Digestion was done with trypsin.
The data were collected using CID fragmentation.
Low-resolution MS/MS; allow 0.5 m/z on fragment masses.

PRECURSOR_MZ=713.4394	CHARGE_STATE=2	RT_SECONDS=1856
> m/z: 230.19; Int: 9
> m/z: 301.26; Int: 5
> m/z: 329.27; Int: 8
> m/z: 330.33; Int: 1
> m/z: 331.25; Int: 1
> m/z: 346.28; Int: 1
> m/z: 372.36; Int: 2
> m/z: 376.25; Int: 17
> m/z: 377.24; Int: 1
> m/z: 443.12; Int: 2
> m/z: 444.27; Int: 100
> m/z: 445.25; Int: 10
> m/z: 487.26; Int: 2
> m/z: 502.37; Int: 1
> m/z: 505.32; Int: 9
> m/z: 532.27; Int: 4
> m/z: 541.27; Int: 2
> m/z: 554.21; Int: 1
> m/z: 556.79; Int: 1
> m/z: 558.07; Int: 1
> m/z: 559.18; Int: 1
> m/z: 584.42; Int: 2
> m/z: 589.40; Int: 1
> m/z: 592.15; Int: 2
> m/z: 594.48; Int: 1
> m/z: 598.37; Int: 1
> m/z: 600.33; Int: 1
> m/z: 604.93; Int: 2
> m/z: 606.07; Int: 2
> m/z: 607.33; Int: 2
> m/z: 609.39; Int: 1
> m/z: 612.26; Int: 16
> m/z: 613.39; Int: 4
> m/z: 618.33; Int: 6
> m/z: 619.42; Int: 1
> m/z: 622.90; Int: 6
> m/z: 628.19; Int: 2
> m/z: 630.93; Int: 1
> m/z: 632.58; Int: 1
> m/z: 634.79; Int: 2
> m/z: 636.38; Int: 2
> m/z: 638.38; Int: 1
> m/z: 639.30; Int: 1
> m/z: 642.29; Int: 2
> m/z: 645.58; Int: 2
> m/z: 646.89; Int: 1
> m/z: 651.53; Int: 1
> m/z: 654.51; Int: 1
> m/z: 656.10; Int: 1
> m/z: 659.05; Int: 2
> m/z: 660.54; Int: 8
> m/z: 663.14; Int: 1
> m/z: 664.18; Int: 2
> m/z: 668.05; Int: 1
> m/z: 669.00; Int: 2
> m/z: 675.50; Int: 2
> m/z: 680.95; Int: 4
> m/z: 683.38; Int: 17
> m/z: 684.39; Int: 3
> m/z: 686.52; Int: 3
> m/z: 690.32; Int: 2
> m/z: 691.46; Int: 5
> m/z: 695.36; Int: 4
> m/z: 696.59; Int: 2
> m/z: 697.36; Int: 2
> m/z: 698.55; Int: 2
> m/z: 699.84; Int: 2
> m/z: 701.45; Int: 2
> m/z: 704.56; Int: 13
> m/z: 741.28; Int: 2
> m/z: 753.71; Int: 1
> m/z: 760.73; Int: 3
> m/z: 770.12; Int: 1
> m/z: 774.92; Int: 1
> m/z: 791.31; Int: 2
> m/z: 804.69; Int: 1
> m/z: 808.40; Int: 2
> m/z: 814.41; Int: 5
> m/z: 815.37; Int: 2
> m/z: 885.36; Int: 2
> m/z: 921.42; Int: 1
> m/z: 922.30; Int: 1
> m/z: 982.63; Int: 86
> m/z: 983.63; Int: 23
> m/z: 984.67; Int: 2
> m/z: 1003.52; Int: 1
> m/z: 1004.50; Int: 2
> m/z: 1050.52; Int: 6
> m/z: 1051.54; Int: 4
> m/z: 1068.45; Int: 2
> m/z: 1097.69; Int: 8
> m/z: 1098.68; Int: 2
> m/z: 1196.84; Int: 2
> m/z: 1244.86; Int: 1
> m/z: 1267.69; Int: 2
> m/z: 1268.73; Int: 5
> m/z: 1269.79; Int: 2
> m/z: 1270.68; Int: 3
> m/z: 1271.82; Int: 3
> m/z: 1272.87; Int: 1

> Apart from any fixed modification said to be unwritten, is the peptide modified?
Yes. Present: a TMT 6/10/11-plex tag on the N-terminus and a TMT 6/10/11-plex tag on K9.

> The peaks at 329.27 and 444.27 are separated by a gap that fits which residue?
The observed gap, 115.00, agrees with the residue mass of aspartate (D), 115.03.

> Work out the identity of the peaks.
b2 (444.27), y7 (982.63), y7 13C (983.63), y1 (376.25), a5 (683.38), b4 (612.26), parent-H2O(2+) (704.56), b2 13C (445.25), y2 (505.32), b1 (329.27), y8 (1097.69), b8 (1050.52), y3 (618.33), y5 (814.41), a1 (301.26), b8 13C (1051.54), b4 13C (613.39), y8 13C (1098.68), a4 (584.42), y5 13C (815.37), y1 13C (377.24), y3 13C (619.42)

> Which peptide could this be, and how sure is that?
[TMT6plex]-VDPAVPLEK[TMT6plex]
Assignment confidence: 98%